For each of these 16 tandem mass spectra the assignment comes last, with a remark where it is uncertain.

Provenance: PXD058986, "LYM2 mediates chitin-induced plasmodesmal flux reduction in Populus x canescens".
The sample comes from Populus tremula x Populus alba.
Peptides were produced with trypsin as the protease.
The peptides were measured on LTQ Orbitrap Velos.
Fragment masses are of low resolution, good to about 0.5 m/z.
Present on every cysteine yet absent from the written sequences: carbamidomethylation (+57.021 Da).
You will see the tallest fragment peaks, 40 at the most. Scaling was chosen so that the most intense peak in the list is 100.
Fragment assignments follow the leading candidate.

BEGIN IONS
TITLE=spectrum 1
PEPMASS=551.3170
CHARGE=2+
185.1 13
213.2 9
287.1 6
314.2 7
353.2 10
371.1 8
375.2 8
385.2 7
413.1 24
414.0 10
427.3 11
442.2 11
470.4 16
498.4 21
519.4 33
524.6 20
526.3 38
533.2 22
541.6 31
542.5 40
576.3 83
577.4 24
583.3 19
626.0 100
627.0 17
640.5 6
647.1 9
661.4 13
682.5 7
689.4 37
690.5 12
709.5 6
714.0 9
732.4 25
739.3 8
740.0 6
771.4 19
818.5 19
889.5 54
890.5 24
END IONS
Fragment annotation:
375.2,y3 +ISR
519.4,y5 +GS
576.3,y6 +G
689.4,y7 +L
818.5,y8 +E
889.5,y9 +A
213.2,b2 +VL
526.3,b5 +AEL
583.3,b6 +G
640.5,b7 +G
709.5,b8-H2O
185.1,a2
385.2,a4
498.4,a5
542.5,precursor-H2O^2+
577.4,y6 M+1
690.5,y7 M+1
890.5,y9 M+1
Likeliest peptide: VLAELGGSISR
Probability correct: 0.99
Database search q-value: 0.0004; Neutral mass: 1100.619 Da

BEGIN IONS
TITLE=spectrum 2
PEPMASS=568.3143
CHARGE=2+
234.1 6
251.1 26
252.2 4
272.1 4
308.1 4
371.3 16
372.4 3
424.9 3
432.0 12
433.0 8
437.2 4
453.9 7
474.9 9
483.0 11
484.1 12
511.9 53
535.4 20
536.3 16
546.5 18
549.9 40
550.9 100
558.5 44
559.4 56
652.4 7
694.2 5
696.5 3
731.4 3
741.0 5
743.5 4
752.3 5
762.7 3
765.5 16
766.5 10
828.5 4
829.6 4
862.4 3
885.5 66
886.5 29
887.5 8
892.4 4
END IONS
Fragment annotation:
371.3,y3 +PVR
484.1,y4 +I
828.5,y7 +SQE
885.5,y8 +G
511.9,y9^2+ +H
251.1,b2 +IH
308.1,b3 +G
652.4,b6 +SQE
765.5,b7 +I
862.4,b8 +P
432.0,b8^2+
559.4,precursor-H2O^2+
372.4,y3 M+1
766.5,b7 M+1
886.5,y8 M+1
Likeliest peptide: IHGSQEIPVR
Probability correct: 0.99
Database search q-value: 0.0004; Neutral mass: 1134.614 Da

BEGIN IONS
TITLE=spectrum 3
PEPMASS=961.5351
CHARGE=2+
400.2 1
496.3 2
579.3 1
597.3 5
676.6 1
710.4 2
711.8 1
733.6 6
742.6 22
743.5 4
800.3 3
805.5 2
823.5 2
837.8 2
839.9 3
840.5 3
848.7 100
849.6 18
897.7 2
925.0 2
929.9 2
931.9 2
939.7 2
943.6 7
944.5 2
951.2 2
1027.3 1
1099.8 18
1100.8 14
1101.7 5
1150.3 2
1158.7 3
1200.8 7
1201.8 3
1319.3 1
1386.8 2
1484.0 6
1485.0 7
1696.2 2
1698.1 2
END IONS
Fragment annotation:
1099.8,y11
1200.8,y12 +T
1484.0,y14 +PW
742.6,y14^2+
800.3,y15^2+ +D
1696.2,y16 +P
848.7,y16^2+
733.6,y14-H2O^2+
1100.8,y11 M+1
1201.8,y12 M+1
1485.0,y14 M+1
Likeliest peptide: LLPDPWTPETGLVTAALK
Probability correct: 0.90
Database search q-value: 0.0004; Neutral mass: 1921.056 Da

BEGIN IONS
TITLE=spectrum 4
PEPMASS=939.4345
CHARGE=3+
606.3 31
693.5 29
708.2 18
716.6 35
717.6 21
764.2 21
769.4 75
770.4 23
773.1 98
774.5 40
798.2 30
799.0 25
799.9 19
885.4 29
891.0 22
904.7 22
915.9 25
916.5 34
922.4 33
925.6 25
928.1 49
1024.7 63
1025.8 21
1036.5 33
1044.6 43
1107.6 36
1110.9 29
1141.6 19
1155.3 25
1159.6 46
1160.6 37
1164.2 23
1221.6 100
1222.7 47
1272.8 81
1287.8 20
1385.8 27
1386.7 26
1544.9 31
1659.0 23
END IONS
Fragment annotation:
606.3,y5
769.4,y6 +Y
916.5,y7 +F
1044.6,y8 +Q
1159.6,y9 +D
1272.8,y10 +I
1385.8,y11 +I
693.5,y11^2+
798.2,y13^2+ +PI
891.0,y15^2+ +AN
1164.2,y20^2+
1036.5,b9
1107.6,b10 +A
1221.6,b11 +N
716.6,b13^2+ +PI
1544.9,b14 +I
773.1,b14^2+
1024.7,b18^2+
1141.6,y9-H2O
1155.3,y20-H2O^2+
764.2,b14-H2O^2+
770.4,y6 M+1
1160.6,y9 M+1
1222.7,b11 M+1
1386.7,y11 M+1
Likeliest peptide: FENVGM[+15.9949]ENVANPIIIDQFYCDSPK
Probability correct: 0.90
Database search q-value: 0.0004; Neutral mass: 2815.282 Da

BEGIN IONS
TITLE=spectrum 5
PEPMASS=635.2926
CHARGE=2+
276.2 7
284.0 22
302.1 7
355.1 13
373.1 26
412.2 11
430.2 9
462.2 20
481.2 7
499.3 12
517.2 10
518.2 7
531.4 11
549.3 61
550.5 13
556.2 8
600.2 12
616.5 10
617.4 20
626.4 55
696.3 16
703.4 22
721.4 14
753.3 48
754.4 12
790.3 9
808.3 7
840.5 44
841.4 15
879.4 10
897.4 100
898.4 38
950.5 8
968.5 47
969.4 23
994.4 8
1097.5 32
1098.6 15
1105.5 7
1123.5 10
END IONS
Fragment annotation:
276.2,y2 +EK
462.2,y3 +W
549.3,y4 +S
696.3,y5 +F
753.3,y6 +G
840.5,y7 +S
897.4,y8 +G
968.5,y9 +A
1097.5,y10 +E
302.1,b3 +ATE
373.1,b4 +A
430.2,b5 +G
517.2,b6 +S
721.4,b8 +GF
808.3,b9 +S
994.4,b10 +W
1123.5,b11 +E
879.4,y8-H2O
950.5,y9-H2O
284.0,b3-H2O
355.1,b4-H2O
412.2,b5-H2O
499.3,b6-H2O
556.2,b7-H2O
703.4,b8-H2O
790.3,b9-H2O
1105.5,b11-H2O
626.4,precursor-H2O^2+
550.5,y4 M+1
754.4,y6 M+1
841.4,y7 M+1
898.4,y8 M+1
969.4,y9 M+1
1098.6,y10 M+1
Likeliest peptide: ATEAGSGFSWEK
Probability correct: 0.99
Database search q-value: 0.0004; Neutral mass: 1268.571 Da

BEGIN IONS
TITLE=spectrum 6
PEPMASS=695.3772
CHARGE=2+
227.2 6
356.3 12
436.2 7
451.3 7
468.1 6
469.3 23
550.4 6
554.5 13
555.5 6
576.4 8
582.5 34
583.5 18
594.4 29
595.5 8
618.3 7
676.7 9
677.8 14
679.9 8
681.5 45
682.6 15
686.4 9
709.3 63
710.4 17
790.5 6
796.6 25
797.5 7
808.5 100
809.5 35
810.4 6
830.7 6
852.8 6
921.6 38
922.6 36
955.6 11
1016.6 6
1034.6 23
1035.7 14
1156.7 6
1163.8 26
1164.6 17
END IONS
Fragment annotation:
436.2,y4
594.4,y6 +GT
709.3,y7 +D
808.5,y8 +V
921.6,y9 +L
1034.6,y10 +L
1163.8,y11 +E
227.2,b2 +LL
356.3,b3 +E
469.3,b4 +L
582.5,b5 +L
681.5,b6 +V
796.6,b7 +D
1156.7,b11
576.4,y6-H2O
790.5,y8-H2O
1016.6,y10-H2O
451.3,b4-H2O
554.5,a5
686.4,precursor-H2O^2+
583.5,b5 M+1
595.5,y6 M+1
682.6,b6 M+1
710.4,y7 M+1
797.5,b7 M+1
809.5,y8 M+1
1035.7,y10 M+1
1164.6,y11 M+1
Likeliest peptide: LLELLVDGTDSSK
Probability correct: 0.99
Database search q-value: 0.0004; Neutral mass: 1388.740 Da

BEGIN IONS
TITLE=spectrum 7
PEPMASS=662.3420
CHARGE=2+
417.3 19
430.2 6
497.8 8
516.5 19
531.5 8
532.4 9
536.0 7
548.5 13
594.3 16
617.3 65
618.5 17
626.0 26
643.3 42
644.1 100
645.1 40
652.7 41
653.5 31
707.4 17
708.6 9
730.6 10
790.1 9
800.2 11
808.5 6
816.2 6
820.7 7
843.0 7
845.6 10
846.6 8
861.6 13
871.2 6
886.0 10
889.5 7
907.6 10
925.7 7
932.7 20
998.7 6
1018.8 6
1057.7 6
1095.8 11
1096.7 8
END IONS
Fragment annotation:
417.3,y3 +ELR
516.5,y4 +V
617.3,y5 +T
730.6,y6 +I
845.6,y7 +D
932.7,y8 +S
1095.8,y9 +Y
548.5,y9^2+
594.3,b5
707.4,b6 +I
808.5,b7 +T
907.6,b8 +V
889.5,b8-H2O
618.5,y5 M+1
708.6,b6 M+1
1096.7,y9 M+1
Likeliest peptide: LDYSDITVELR
Probability correct: 0.99
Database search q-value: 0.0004; Neutral mass: 1322.669 Da

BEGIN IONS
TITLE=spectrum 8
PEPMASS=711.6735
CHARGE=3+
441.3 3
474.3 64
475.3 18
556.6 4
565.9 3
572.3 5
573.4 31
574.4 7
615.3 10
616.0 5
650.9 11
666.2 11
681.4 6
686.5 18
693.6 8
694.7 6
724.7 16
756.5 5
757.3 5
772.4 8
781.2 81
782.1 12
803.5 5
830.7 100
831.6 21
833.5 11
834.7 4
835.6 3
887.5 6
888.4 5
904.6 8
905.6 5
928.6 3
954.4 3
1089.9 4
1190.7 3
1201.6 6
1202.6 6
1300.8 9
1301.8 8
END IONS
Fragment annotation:
474.3,y4
573.4,y5 +V
686.5,y6 +L
833.5,y7 +F
615.3,y11^2+
666.2,y12^2+ +T
572.3,b5
904.6,b8 +CAT
565.9,b10^2+ +PE
1201.6,b11 +A
1300.8,b12 +V
650.9,b12^2+
724.7,b13^2+ +F
781.2,b14^2+ +L
830.7,b15^2+ +V
475.3,y4 M+1
574.4,y5 M+1
834.7,y7 M+1
905.6,b8 M+1
1202.6,b11 M+1
1301.8,b12 M+1
Likeliest peptide: AWENACATPEAVFLVPSDR
Probability correct: 0.90
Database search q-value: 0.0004; Neutral mass: 2131.999 Da

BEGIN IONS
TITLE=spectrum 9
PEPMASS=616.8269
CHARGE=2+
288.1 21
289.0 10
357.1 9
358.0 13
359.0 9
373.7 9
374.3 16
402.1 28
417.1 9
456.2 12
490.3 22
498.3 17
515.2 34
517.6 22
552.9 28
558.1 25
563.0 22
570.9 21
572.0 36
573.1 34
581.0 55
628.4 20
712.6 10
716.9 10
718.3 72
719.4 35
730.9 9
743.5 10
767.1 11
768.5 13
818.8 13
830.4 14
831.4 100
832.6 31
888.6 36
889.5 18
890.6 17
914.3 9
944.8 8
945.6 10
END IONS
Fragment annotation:
288.1,y2 +LR
490.3,y4 +SD
718.3,y6 +LD
831.4,y7 +L
402.1,b4
515.2,b5 +L
628.4,b6 +L
743.5,b7 +D
830.4,b8 +S
498.3,b5-NH3
719.4,y6 M+1
832.6,y7 M+1
Likeliest peptide: SSNILLDSDLR
Probability correct: 0.99
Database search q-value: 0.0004; Neutral mass: 1231.639 Da

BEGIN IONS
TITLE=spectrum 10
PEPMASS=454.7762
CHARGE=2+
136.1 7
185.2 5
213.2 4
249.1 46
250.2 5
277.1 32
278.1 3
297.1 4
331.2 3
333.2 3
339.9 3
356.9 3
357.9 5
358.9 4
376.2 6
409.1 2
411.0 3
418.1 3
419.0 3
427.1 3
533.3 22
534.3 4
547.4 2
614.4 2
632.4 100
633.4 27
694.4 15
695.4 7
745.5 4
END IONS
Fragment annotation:
333.2,y3 +SVK
533.3,y5 +TV
632.4,y6 +V
745.5,y7 +L
277.1,b2 +YL
376.2,b3 +V
614.4,y6-H2O
249.1,a2
534.3,y5 M+1
633.4,y6 M+1
Likeliest peptide: YLVTVSVK
Probability correct: 0.99
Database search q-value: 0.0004; Neutral mass: 907.538 Da

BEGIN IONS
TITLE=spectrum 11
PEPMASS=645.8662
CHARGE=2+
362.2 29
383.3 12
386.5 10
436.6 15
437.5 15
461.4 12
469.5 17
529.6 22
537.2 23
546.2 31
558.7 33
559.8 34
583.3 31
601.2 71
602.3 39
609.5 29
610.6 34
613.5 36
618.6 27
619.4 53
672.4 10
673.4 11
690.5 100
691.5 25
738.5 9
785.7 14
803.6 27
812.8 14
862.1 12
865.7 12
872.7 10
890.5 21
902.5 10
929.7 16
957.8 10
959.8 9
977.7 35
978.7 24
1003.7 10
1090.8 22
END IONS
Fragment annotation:
362.2,y4
461.4,y5 +V
619.4,y7 +SA
690.5,y8 +A
803.6,y9 +L
890.5,y10 +S
977.7,y11 +S
1090.8,y12 +L
546.2,y12^2+
601.2,b6
929.7,b10
673.4,y8-NH3
872.7,y10-H2O
383.3,b4-H2O
672.4,b7 or y8-H2O
691.5,y8 M+1
978.7,y11 M+1
Likeliest peptide: VTLSSLASAVSAGK
Probability correct: 0.99
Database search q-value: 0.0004; Neutral mass: 1289.718 Da

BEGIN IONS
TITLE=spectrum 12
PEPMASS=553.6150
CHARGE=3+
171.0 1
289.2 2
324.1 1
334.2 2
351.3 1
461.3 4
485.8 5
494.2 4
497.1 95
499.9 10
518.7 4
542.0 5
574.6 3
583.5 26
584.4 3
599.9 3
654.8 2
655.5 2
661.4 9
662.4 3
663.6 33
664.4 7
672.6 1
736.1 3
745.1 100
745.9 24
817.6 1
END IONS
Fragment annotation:
461.3,y5
661.4,y7 +SI
817.6,y9 +GV
583.5,y13^2+
663.6,y14^2+ +C
745.1,y15^2+ +Y
497.1,y15^3+
334.2,b3 +GIY
494.2,b4 +C
499.9,b10^2+
599.9,b12^2+ +SI
736.1,y15-H2O^2+
662.4,y7 M+1
Likeliest peptide: GIYCGPGHGVSIGSLGK
Probability correct: 0.90
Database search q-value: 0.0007; Neutral mass: 1657.823 Da

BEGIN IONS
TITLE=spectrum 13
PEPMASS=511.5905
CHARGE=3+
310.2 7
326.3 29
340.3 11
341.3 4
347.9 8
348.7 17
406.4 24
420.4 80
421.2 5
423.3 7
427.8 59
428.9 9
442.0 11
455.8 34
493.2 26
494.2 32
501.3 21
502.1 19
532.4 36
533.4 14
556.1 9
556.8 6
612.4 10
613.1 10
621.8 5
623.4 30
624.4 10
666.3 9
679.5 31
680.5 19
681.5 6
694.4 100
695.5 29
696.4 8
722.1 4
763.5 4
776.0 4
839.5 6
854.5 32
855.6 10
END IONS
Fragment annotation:
310.2,y2 +YK
423.3,y3 +L
494.2,y4 +A
623.4,y5 +E
694.4,y6 +A
347.9,y6^2+
854.5,y7 +C
427.8,y7^2+
501.3,y8^2+ +F
532.4,b4
679.5,b5 +F
340.3,b5^2+
839.5,b6 +C
420.4,b6^2+
455.8,b7^2+ +A
556.1,b9^2+ +EA
612.4,b10^2+ +L
406.4,y3-NH3
533.4,b4 M+1
624.4,y5 M+1
695.5,y6 M+1
855.6,y7 M+1
Likeliest peptide: DRFLFCAEALYK
Probability correct: 0.99
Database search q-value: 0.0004; Neutral mass: 1531.750 Da

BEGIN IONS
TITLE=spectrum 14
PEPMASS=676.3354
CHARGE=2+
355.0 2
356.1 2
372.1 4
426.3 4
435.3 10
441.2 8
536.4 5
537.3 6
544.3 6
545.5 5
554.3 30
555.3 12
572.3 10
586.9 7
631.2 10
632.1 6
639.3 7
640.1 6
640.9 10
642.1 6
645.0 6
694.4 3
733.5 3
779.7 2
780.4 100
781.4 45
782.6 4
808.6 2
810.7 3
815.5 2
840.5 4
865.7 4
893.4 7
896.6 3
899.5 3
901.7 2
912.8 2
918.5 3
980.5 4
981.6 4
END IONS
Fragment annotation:
435.3,y3 +PYR
780.4,y6 +PTF
893.4,y7 +I
980.5,y8 +S
372.1,b3 +NEQ
572.3,b5 +SI
355.0,b3-NH3
441.2,b4-H2O
554.3,b5-H2O
899.5,b8-H2O
544.3,a5
555.3,b5-H2O M+1
781.4,y6 M+1
Likeliest peptide: NEQSIPTFPYR
Probability correct: 0.90
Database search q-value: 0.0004; Neutral mass: 1350.656 Da

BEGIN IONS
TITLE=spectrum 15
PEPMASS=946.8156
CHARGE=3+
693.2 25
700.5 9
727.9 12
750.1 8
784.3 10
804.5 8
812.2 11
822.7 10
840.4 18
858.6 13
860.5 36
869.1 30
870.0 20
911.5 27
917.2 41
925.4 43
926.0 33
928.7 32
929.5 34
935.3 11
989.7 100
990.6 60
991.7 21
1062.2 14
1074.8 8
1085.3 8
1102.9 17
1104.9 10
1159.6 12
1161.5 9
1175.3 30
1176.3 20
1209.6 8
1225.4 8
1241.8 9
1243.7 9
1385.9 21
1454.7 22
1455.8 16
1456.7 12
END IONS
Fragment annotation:
989.7,y9
1102.9,y10 +L
693.2,y13^2+ +PNA
750.1,y14^2+ +N
1241.8,y23^2+
1454.7,b14
727.9,b14^2+
869.1,b17^2+ +PNA
925.4,b18^2+ +L
990.6,y9 M+1
1455.8,b14 M+1
Likeliest peptide: IAGDVGDHPDESFNPNALPVVYGITLK
Probability correct: 0.60
Neutral mass: 2837.425 Da

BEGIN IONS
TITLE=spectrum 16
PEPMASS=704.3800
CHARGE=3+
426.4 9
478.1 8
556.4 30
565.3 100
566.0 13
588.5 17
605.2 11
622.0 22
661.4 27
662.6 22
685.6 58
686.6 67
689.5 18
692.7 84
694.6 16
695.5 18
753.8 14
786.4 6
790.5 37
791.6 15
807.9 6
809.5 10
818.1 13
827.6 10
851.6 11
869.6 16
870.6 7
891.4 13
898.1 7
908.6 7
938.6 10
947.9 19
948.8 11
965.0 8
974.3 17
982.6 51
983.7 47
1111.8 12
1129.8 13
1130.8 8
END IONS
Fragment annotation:
588.5,y5
689.5,y6 +T
790.5,y7 +T
1129.8,y10 +PEL
565.3,y10^2+
622.0,y11^2+ +L
869.6,b7
982.6,b8 +L
605.2,b10^2+ +PE
661.4,b11^2+ +L
891.4,b15^2+
947.9,b16^2+ +L
556.4,y10-H2O^2+
694.6,y12-H2O^2+
851.6,b7-H2O
818.1,b14-H2O^2+
938.6,b16-H2O^2+
974.3,b17-H2O^2+
791.6,y7 M+1
870.6,b7 M+1
1130.8,y10 M+1
Likeliest peptide: KFETLSYLPELTTEQLAK
Probability correct: 0.90
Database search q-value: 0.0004; Neutral mass: 2110.118 Da